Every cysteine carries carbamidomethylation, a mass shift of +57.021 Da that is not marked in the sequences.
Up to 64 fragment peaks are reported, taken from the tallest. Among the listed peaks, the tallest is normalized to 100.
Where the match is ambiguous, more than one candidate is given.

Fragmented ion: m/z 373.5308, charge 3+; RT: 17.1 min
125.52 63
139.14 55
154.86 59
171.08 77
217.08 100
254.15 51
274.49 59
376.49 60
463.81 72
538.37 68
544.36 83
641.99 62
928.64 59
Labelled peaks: 217.08 b2 | 544.36 y4
Candidate: TDESAAQLKR (confidence 60%)

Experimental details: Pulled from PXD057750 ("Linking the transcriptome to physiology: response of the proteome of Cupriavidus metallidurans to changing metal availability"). The specimen is from Cupriavidus metallidurans CH34. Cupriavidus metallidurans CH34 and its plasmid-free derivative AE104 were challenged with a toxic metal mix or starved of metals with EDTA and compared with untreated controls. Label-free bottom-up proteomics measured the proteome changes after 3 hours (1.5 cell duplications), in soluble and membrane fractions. Recorded for this sample: medium: Tris-buffered mineral salt medium with sodium gluconate. Protease: trypsin. Run on Orbitrap Exploris 480, fragmented with HCD.